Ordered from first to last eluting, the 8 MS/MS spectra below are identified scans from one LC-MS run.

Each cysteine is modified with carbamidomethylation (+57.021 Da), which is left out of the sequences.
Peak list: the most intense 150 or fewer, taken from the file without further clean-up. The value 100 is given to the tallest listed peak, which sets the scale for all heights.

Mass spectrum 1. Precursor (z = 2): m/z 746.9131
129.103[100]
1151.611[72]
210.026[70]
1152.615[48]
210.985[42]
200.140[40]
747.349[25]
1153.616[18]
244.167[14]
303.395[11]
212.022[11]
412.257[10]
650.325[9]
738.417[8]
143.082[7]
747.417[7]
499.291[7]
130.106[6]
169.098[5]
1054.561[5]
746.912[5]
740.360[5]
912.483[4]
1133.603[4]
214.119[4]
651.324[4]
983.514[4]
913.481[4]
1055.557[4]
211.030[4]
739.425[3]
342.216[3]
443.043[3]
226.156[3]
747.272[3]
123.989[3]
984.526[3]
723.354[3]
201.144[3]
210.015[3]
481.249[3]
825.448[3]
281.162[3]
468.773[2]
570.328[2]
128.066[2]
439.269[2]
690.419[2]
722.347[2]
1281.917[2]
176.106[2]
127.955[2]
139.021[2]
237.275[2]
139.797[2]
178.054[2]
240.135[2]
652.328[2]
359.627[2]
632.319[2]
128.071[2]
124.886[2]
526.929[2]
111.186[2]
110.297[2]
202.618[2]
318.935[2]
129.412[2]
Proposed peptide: AAAKPAASSPAASPAPK
Confidence: high
Other candidates: none close
Calculated mass: 1491.8045 Da | Precursor mass error: +4.8 ppm | Bonds covered: 12 of 16
Explained peaks:
129.103: y1-H2O
1151.611: y13
1152.615: y13 isotope
1153.616: y13 2nd isotope
244.167: y2
412.257: y4
738.417: y8
143.082: b2
747.417: prec++ isotope
499.291: y5
130.106: y1-H2O isotope
1054.561: y12
746.912: prec++
912.483: y10
1133.603: y13-H2O
214.119: b3
983.514: y11
913.481: y10 isotope
1055.557: y12 isotope
739.425: y8 isotope
342.216: b4
226.156: y2-H2O
984.526: y11 isotope
825.448: y9
570.328: y6
439.269: b5
240.135: PAA internal

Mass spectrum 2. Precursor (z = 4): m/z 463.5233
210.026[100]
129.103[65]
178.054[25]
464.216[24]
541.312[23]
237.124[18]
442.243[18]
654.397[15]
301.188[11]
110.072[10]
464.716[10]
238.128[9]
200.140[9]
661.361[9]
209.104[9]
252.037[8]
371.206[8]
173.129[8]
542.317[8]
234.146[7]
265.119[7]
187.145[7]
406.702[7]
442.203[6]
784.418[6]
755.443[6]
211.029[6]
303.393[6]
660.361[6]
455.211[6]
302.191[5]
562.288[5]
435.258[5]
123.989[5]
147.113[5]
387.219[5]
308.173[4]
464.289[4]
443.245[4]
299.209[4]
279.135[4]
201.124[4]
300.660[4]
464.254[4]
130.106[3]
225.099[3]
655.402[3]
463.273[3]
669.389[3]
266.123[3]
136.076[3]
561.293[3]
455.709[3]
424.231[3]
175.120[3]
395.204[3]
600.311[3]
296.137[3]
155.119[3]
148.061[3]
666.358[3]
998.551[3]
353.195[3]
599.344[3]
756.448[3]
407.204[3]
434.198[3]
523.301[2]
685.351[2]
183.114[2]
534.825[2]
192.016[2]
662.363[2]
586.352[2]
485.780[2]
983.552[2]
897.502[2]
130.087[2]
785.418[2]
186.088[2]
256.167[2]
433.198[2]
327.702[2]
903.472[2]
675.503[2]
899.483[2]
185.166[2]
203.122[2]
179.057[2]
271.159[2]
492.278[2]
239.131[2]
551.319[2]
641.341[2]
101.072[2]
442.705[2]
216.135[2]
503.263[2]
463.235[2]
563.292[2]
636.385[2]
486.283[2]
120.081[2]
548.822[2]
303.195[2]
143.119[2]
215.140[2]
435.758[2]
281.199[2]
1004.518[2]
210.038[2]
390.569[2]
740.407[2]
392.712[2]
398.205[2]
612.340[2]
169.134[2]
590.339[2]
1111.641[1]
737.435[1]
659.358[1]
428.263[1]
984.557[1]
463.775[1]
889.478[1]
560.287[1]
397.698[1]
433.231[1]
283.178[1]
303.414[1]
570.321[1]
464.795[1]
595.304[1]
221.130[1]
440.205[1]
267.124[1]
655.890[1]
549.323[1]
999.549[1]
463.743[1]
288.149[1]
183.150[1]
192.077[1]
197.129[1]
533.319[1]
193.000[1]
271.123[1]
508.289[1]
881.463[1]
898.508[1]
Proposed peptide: AKVMRPGKDITLVAHSK
Confidence: high
Other candidates: none close
Calculated mass: 1850.0560 Da | Precursor mass error: +4.4 ppm | Bonds covered: 11 of 16
Explained peaks:
129.103: y1-H2O
541.312: y5
442.243: y4
654.397: y6
110.072: immonium H
200.140: b2
371.206: y3
542.317: y5 isotope
234.146: y2
755.443: y7
147.113: y1
387.219: VMR internal
308.173: VAH internal
443.245: y4 isotope
299.209: b3
130.106: y1-H2O isotope
655.402: y6 isotope
424.231: y4-H2O
395.204: VAHS internal
296.137: AHS internal
353.195: y3-H2O
599.344: b11++
756.448: y7 isotope
523.301: y5-H2O
183.114: b2-NH3
586.352: b5
983.552: b9
130.087: y1-NH3
327.702: y6++
271.159: y5++
492.278: b9++
551.319: y15+++
216.135: y2-H2O
636.385: y6-H2O
548.822: b10++
281.199: b3-H2O
398.205: PGKD internal
612.340: PGKDIT internal
590.339: b11-H2O++
737.435: y7-H2O
984.557: b9 isotope
283.178: PGK internal
655.890: b12++
549.323: b10++ isotope

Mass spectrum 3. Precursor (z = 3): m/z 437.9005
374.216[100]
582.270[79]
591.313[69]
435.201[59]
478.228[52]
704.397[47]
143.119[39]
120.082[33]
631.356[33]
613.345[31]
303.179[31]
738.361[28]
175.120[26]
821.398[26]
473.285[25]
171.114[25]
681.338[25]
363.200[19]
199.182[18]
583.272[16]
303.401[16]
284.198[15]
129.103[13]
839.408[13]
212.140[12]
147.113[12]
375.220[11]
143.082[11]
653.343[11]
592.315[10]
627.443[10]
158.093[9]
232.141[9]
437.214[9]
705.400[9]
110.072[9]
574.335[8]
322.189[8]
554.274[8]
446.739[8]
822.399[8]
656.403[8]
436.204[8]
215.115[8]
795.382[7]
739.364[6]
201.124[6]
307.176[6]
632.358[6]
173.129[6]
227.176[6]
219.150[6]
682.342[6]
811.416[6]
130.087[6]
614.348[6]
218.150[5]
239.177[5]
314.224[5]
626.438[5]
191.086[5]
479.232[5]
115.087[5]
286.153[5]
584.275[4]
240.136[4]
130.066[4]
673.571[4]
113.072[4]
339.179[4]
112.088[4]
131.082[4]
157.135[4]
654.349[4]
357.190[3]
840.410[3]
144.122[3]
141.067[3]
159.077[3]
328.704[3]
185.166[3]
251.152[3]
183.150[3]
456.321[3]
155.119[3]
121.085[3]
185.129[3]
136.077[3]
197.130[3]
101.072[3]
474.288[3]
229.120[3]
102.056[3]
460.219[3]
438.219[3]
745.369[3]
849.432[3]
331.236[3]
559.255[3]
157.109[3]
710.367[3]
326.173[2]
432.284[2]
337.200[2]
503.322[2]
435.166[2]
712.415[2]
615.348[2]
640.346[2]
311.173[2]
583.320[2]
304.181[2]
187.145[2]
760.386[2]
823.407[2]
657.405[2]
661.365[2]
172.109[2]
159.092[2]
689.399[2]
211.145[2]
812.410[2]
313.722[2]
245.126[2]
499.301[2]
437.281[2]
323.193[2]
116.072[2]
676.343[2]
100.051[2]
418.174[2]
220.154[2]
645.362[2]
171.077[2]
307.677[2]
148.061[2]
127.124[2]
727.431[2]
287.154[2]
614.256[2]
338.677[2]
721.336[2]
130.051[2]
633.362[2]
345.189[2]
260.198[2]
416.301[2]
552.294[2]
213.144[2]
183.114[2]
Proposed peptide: RYDFVGTVAAGR
Confidence: high
Other candidates: none close
Calculated mass: 1310.6731 Da | Precursor mass error: +5.0 ppm | Bonds covered: 9 of 11
Explained peaks:
374.216: y4
582.270: b4
435.201: b3
143.119: VA-CO internal
120.082: immonium F
631.356: y7
613.345: y7-H2O
303.179: y3
738.361: b6
175.120: y1
821.398: b7-H2O
473.285: y5
171.114: VA internal
681.338: b5
583.272: b4 isotope
839.408: b7
375.220: y4 isotope
143.082: AA internal
653.343: a5
158.093: y1-NH3
232.141: y2
574.335: y6
554.274: a4
822.399: b7-H2O isotope
436.204: b3 isotope
215.115: y2-NH3
739.364: b6 isotope
201.124: TV internal
307.176: y7-H2O++
632.358: y7 isotope
173.129: TV-CO internal
682.342: b5 isotope
811.416: a7
614.348: y7-H2O isotope
115.087: AA-CO internal
286.153: y3-NH3
584.275: b4 2nd isotope
112.088: immonium R-NH3
131.082: GT-CO internal
654.349: a5 isotope
357.190: y4-NH3
840.410: b7 isotope
144.122: VA-CO internal isotope
141.067: GT-H2O internal
159.077: GT internal
121.085: immonium F isotope
136.077: immonium Y
474.288: y5 isotope
157.109: y1-H2O
710.367: a6
712.415: y8-H2O
615.348: y7-H2O 2nd isotope
304.181: y3 isotope
823.407: b7-H2O 2nd isotope
418.174: b3-NH3
307.677: y7-H2O++ isotope
287.154: y3-NH3 isotope
721.336: b6-NH3
633.362: y7 2nd isotope
183.114: TV-H2O internal

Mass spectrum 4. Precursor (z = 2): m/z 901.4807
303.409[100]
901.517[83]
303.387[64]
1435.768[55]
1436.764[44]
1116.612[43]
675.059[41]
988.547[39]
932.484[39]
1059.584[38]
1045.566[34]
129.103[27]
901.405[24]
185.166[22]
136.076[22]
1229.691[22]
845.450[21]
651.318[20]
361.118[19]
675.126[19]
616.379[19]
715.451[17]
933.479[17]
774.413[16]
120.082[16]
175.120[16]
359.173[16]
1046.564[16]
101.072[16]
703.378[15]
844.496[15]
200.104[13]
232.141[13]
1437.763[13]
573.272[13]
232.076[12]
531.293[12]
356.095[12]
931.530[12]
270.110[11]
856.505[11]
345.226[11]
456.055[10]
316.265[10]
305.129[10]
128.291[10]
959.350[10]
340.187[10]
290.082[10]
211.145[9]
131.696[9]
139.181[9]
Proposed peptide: IVACEIALSAAATAQNAK
Confidence: fairly high
Other candidates: none close
Calculated mass: 1800.9404 Da | Precursor mass error: +3.6 ppm | Bonds covered: 8 of 17
Explained peaks:
1116.612: y12
932.484: y10
1045.566: y11
129.103: y1-H2O
185.166: a2
1229.691: y13
845.450: y9
361.118: ACE internal
774.413: y8
1046.564: y11 isotope
101.072: immonium Q
703.378: y7
573.272: b5
531.293: y5

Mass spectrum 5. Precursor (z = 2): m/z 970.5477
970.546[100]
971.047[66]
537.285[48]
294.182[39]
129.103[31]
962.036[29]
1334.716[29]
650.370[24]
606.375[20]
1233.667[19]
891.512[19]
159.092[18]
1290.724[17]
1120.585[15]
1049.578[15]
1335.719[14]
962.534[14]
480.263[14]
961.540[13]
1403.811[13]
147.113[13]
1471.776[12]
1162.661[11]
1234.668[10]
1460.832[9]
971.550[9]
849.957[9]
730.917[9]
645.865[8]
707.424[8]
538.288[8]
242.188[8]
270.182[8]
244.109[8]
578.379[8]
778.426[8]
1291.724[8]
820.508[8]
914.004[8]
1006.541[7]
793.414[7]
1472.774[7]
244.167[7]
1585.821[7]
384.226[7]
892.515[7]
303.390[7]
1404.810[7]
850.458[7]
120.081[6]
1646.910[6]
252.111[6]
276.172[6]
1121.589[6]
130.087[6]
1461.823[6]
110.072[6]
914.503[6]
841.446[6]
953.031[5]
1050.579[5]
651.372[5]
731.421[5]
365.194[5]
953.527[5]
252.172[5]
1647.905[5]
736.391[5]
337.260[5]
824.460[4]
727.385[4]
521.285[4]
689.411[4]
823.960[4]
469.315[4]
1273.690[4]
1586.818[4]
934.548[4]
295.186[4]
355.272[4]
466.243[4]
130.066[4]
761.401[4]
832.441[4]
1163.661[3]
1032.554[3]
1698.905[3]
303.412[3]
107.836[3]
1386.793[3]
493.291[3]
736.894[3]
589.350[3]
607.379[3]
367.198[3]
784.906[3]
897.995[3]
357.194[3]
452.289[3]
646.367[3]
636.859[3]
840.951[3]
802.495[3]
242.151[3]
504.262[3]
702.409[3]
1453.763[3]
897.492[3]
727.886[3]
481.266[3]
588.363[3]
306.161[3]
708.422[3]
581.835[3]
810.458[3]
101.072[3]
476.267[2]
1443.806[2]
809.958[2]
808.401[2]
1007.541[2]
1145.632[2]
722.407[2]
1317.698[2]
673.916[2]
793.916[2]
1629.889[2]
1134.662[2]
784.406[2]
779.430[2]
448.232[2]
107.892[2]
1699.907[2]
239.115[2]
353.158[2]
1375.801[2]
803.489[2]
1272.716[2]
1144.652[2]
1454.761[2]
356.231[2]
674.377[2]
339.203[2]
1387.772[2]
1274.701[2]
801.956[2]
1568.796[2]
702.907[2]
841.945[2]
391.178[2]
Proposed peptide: IKLNHTLNDLQIGWFK
Confidence: high
Other candidates: none close
Calculated mass: 1939.0680 Da | Precursor mass error: +6.6 ppm | Bonds covered: 15 of 15
Explained peaks:
970.546: prec++
971.047: prec++ isotope
537.285: y4
294.182: y2
129.103: y1-H2O
962.036: prec-NH3++
1334.716: y11
650.370: y5
606.375: b5
1233.667: y10
891.512: y7
159.092: immonium W
1290.724: b11
1120.585: y9
1049.578: b9
1335.719: y11 isotope
962.534: prec-NH3++ isotope
480.263: y3
961.540: prec-H2O++
1403.811: b12
147.113: y1
1471.776: y12
1162.661: b10
1234.668: y10 isotope
1460.832: b13
971.550: prec++ 2nd isotope
849.957: y14++
730.917: b13++
645.865: b11++
707.424: b6
538.288: y4 isotope
242.188: b2
244.109: GW internal
578.379: a5
778.426: y6
1291.724: b11 isotope
820.508: b7
914.004: y15++
1006.541: y8
793.414: y13++
1472.774: y12 isotope
1585.821: y13
892.515: y7 isotope
1404.810: b12 isotope
850.458: y14++ isotope
120.081: immonium F
1646.910: b14
252.111: NH internal
276.172: y2-H2O
1121.589: y9 isotope
130.087: y1-NH3
1461.823: b13 isotope
110.072: immonium H
914.503: y15++ isotope
841.446: y14-NH3++
1050.579: b9 isotope
651.372: y5 isotope
731.421: b13++ isotope
365.194: LNH internal
1647.905: b14 isotope
736.391: y12++
337.260: b3-H2O
824.460: b14++ isotope
727.385: y12-H2O++
689.411: b6-H2O
823.960: b14++
469.315: b4
1273.690: b11-NH3
1586.818: y13 isotope
934.548: b8
295.186: y2 isotope
355.272: b3
466.243: LNHT internal
761.401: y6-NH3
1163.661: b10 isotope
1032.554: b9-NH3
1698.905: y14
1386.793: b12-NH3
493.291: KLNH internal
736.894: y12++ isotope
589.350: b5-NH3
607.379: b5 isotope
784.906: y13-NH3++
897.995: b15++ isotope
357.194: IGW internal
452.289: b4-NH3
646.367: b11++ isotope
636.859: b11-H2O++
840.951: y14-H2O++
802.495: b7-H2O
242.151: LQ internal
504.262: IGWF internal
702.409: b12++
1453.763: y12-H2O
897.492: b15++
727.886: y12-H2O++ isotope
481.266: y3 isotope
588.363: b5-H2O
708.422: b6 isotope
581.835: b10++
101.072: immonium Q
1443.806: b13-NH3
1007.541: y8 isotope
1145.632: b10-NH3
722.407: b13-NH3++
1317.698: y11-NH3
793.916: y13++ isotope
1629.889: b14-NH3
1134.662: a10
784.406: y13-H2O++
779.430: y6 isotope
1699.907: y14 isotope
239.115: HT internal
353.158: NHT internal
803.489: b7-NH3
1272.716: b11-H2O
1144.652: b10-H2O
1454.761: y12-H2O isotope
356.231: KLN internal
1274.701: b11-NH3 isotope
1568.796: y13-NH3
702.907: b12++ isotope
841.945: y14-NH3++ isotope
391.178: GWF internal

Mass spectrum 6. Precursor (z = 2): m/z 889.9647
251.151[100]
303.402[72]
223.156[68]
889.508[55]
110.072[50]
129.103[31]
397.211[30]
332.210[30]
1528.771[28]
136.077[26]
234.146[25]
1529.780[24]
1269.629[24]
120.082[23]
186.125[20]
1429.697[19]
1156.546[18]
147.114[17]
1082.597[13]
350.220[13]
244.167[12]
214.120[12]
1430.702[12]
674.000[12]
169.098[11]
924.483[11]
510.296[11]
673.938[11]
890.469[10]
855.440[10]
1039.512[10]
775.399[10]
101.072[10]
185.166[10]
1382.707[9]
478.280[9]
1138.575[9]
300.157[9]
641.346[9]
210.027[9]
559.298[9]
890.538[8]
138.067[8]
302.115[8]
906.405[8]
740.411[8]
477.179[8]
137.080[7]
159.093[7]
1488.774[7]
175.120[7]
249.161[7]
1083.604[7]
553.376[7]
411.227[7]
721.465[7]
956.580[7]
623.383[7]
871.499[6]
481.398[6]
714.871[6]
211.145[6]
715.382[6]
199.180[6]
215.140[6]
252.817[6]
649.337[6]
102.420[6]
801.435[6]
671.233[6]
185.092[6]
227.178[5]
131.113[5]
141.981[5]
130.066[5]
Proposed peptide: HLVGAYVDWDIIYSK
Confidence: high
Other candidates: none close
Calculated mass: 1777.9039 Da | Precursor mass error: +6.1 ppm | Bonds covered: 11 of 14
Explained peaks:
251.151: b2
223.156: a2
110.072: immonium H
129.103: y1-H2O
397.211: y3
332.210: b3-H2O
1528.771: y13
136.077: immonium Y
234.146: y2
1529.780: y13 isotope
1269.629: b11
1429.697: y12
1156.546: b10
147.114: y1
350.220: b3
1430.702: y12 isotope
924.483: y7
510.296: y4
855.440: b8
1039.512: y8
1382.707: b12
478.280: b5
1138.575: y9
641.346: b6
302.115: DW internal
740.411: b7
137.080: immonium Y isotope
159.093: immonium W
623.383: y5
199.180: II-CO internal
227.178: II internal

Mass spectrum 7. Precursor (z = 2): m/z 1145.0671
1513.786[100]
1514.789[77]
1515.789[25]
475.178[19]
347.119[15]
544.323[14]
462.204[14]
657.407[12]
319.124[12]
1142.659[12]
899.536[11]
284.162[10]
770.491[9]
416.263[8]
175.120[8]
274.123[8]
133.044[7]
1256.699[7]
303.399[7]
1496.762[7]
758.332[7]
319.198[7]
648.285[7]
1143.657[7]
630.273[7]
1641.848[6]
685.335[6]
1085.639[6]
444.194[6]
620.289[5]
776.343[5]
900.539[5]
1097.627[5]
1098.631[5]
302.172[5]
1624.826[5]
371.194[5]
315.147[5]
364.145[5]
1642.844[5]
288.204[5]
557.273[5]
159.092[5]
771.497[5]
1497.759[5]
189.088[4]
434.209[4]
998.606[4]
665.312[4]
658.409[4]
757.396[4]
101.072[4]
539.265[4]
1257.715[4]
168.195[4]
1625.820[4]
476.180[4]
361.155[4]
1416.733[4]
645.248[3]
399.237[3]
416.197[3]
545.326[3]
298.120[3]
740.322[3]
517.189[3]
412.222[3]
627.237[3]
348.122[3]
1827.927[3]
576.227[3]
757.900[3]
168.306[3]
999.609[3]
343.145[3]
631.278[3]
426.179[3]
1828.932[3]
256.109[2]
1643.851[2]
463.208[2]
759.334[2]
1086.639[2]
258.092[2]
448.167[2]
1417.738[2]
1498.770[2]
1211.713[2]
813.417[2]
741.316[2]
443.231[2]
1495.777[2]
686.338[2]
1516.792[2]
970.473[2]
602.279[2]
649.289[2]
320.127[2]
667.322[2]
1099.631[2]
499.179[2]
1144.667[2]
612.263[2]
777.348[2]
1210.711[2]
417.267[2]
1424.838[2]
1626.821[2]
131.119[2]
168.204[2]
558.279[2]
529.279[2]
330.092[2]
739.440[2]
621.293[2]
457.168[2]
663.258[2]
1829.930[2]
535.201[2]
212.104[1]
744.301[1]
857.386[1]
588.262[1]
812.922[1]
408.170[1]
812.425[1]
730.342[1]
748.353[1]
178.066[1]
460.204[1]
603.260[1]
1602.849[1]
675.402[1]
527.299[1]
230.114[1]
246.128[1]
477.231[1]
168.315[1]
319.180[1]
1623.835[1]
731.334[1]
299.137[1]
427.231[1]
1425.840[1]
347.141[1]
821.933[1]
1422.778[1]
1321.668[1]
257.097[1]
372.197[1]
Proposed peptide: TSICWQPCNGSVELLQQLR
Confidence: high
Other candidates: none close
Calculated mass: 2288.1042 Da | Precursor mass error: +6.8 ppm | Bonds covered: 17 of 18
Explained peaks:
1513.786: y13
1514.789: y13 isotope
1515.789: y13 2nd isotope
475.178: CWQ internal
347.119: CW internal
544.323: y4
462.204: b4
657.407: y5
319.124: CW-CO internal
1142.659: y10
899.536: y7
284.162: b3-H2O
770.491: y6
416.263: y3
175.120: y1
274.123: IC internal
133.044: immonium C(cam)
1256.699: y11
1496.762: y13-NH3
758.332: b6-H2O
648.285: b5
1143.657: y10 isotope
630.273: b5-H2O
1641.848: y14
1085.639: y9
444.194: b4-H2O
620.289: a5
776.343: b6
900.539: y7 isotope
302.172: b3
1624.826: y14-NH3
315.147: WQ internal
1642.844: y14 isotope
288.204: y2
159.092: immonium W
771.497: y6 isotope
1497.759: y13-NH3 isotope
189.088: b2
434.209: a4
998.606: y8
658.409: y5 isotope
757.396: y13++
101.072: immonium Q
1625.820: y14-NH3 isotope
476.180: CWQ internal isotope
361.155: SIC internal
1416.733: y12
399.237: y3-NH3
545.326: y4 isotope
348.122: CW internal isotope
1827.927: y15
757.900: y13++ isotope
999.609: y8 isotope
343.145: SIC-H2O internal
631.278: b5-H2O isotope
1828.932: y15 isotope
1643.851: y14 2nd isotope
463.208: b4 isotope
759.334: b6-H2O isotope
1086.639: y9 isotope
258.092: PC internal
1417.738: y12 isotope
1498.770: y13-NH3 2nd isotope
813.417: y14-H2O++ 2nd isotope
1495.777: y13-H2O
1516.792: y13 3rd isotope
649.289: b5 isotope
320.127: CW-CO internal isotope
1144.667: y10 2nd isotope
777.348: b6 isotope
417.267: y3 isotope
1626.821: y14-NH3 2nd isotope
621.293: a5 isotope
1829.930: y15 2nd isotope
588.262: ICWQ internal
812.922: y14-H2O++ isotope
812.425: y14-H2O++
748.353: a6
460.204: ICW internal
527.299: y4-NH3
246.128: IC-CO internal
1623.835: y14-H2O

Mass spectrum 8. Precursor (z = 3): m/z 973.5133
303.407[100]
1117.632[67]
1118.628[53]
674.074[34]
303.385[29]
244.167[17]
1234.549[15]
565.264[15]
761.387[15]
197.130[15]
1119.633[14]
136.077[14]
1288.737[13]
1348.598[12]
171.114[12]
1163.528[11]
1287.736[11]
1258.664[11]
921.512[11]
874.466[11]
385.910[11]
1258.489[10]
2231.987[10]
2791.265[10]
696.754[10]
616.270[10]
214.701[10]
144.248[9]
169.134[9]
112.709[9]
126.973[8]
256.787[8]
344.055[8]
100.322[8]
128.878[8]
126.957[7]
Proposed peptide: VALEFHDGMYANLGIGIPVLSSNYIPK
Confidence: fairly high
Other candidates: none close
Calculated mass: 2917.5048 Da | Precursor mass error: +4.5 ppm | Bonds covered: 8 of 26
Explained peaks:
1117.632: y10
1118.628: y10 isotope
244.167: y2
1234.549: b11
1119.633: y10 2nd isotope
136.077: immonium Y
1288.737: y12 isotope
1348.598: b12
171.114: b2
1163.528: b10
1287.736: y12
921.512: y8

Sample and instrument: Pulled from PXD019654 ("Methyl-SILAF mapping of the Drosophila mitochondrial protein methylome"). Derived from Drosophila melanogaster. The study maps mitochondrial protein methylation in Drosophila larvae using stable isotope labelling of amino acids in flies (methyl-SILAF) on holidic food. These runs appear to test whether folate species contribute methyl groups to proteins: larvae were fed heavy-labelled serine and total lysates were compared with a background run. Digestion was done with trypsin. Tandem mass spectra were obtained by HCD.